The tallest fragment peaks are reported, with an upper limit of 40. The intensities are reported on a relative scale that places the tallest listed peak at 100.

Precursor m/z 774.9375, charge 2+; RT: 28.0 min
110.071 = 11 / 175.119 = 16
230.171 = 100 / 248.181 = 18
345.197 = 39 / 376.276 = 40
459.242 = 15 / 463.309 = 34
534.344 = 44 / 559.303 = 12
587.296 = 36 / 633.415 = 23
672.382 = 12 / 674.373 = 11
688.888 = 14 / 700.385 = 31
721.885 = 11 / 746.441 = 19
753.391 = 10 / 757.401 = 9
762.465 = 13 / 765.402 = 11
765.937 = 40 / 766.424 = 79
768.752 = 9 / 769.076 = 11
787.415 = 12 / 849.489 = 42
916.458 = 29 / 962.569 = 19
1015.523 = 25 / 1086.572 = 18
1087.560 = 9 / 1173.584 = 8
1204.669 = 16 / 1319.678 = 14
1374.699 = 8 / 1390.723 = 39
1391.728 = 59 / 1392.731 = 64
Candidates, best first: {"[+229.1629]-DNQLSEVASK[+229.1629]": "99%"}
Modified residues: a TMT 6/10/11-plex tag on the N-terminus and a TMT 6/10/11-plex tag on K10; Mass error: +2.8 ppm; Bonds covered: 9 of 9; From protein: Nucleolar and coiled-body phosphoprotein 1 (Nolc1, P41777); Location: 24-33
Marked peaks: 376.276: y(1) | 463.309: y(2) | 534.344: y(3) | 633.415: y(4) | 762.465: y(5) | 849.489: y(6) | 962.569: y(7) | 1204.669: y(9) | 345.197: b(1) | 459.242: b(2) | 587.296: b(3) | 700.385: b(4) | 787.415: b(5) | 916.458: b(6) | 1015.523: b(7) | 1086.572: b(8) | 1173.584: b(9) | 559.303: a(3) | 765.937: p-18^2 | 766.424: p-17^2 | 230.171: cleaved tag

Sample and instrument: Sampled organism(s): Rattus norvegicus. Recorded for this sample: material: adenohypophysis; multiplexed conditions: negative control and GnRH (gonadorelin) treated. Protease for the digest: trypsin. The instrument was Q Exactive HF, and the fragmentation method was HCD.